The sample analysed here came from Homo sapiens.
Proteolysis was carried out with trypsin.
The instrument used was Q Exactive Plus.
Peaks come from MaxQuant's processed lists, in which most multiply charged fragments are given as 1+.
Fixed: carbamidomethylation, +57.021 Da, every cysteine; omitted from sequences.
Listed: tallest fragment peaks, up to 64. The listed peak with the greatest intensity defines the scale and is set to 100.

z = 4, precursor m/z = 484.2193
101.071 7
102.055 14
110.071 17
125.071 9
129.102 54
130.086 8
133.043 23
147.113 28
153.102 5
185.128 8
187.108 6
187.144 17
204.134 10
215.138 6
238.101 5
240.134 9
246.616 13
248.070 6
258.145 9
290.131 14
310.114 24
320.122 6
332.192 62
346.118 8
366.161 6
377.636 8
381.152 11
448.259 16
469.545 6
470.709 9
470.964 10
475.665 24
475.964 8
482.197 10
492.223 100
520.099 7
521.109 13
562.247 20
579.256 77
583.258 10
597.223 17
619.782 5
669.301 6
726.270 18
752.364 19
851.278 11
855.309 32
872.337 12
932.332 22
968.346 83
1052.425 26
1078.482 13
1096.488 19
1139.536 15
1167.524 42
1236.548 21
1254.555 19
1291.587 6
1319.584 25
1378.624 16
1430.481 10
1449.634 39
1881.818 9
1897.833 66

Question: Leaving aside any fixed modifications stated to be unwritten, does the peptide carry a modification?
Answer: None.

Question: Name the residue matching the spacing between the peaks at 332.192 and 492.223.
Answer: The residue matching the gap of 160.031 is cysteine (C) with carbamidomethylation, residue mass 160.031.

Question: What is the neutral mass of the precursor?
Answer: 1932.848 Da, obtained as 4 × (m/z − 1.00728).

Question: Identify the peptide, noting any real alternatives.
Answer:
1. DGHATDEEKLASTSCGQK (0.99)

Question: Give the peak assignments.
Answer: 492.223 (y4), 579.256 (y5), 332.192 (y3), 129.102 (y1-H2O), 1167.524 (b11), 855.309 (b8), 147.113 (y1), 310.114 (b3), 133.043 (immonium C(cam)), 1236.548 (b12-H2O), 1096.488 (b10), 1254.555 (b12), 726.270 (b7), 597.223 (b6), 110.071 (immonium H), 1139.536 (a11), 290.131 (y5 2+), 102.055 (immonium E), 1078.482 (b10-H2O), 246.616 (y4 2+), 381.152 (b4), 482.197 (b5), 258.145 (y2-NH3), 130.086 (y1-NH3), 185.128 (internal-LA), 346.118 (internal-CGQ), 101.071 (immonium Q), 669.301 (b13-H2O 2+), 248.070 (internal-SC), 238.101 (y4-NH3 2+)

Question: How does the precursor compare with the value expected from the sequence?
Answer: Computed m/z 484.2194, giving -0.1 ppm error.

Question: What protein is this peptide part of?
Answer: Transforming acidic coiled-coil-containing protein 1 (TACC1, O75410), residues 500 to 517.

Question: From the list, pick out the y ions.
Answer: y1, y3, y4 and y5.

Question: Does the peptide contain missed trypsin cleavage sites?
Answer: The chain stayed uncut after K9, which makes 1.